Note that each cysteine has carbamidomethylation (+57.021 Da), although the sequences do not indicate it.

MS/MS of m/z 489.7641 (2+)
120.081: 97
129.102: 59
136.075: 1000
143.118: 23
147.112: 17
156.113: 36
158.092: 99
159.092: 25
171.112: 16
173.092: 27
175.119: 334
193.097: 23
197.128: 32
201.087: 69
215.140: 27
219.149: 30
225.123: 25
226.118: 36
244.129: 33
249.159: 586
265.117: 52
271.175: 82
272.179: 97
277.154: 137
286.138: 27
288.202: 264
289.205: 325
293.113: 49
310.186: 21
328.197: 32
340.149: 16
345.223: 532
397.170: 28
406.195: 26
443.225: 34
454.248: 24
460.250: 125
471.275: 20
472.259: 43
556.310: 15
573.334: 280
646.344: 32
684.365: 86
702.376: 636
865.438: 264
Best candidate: LYELDGLR [confident]
Modified residues: none
Mass error: -4.6 ppm
Intensity explained: 80%
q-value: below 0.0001
Protein: Ubiquitin carboxyl-terminal hydrolase isozyme L5 (Uchl5, Q9WUP7)
Ion assignments: immonium Y 136.075; internal GL-CO 143.118; y1-NH3 158.092; internal GL 171.112; y1 175.119; a2 249.159; internal YE-CO 265.117; y2-NH3 271.175; b2 277.154; internal LDG 286.138; y2 288.202; internal YE 293.113; y3-NH3 328.197; y3 345.223; b3 406.195; y4-NH3 443.225; y4 460.250; y5-NH3 556.310; y5 573.334; y6-H2O 684.365; y6 702.376; y7 865.438

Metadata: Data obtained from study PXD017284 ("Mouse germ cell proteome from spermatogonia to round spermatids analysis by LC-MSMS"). In terms of species, the sample is from Mus musculus. Proteomic profiling of mouse male germ cells isolated at nine sub-stages of spermatogenesis, from spermatogonia through meiosis to round spermatids. Each sample's peptides were split into five high-pH fractions and each fraction was analysed three times. Experimental condition: material: male germ cells; time: round spermatids; fraction: fraction 1. Proteolysis: trypsin. Mass spectrometer: Q Exactive HF. Fragmentation method: HCD.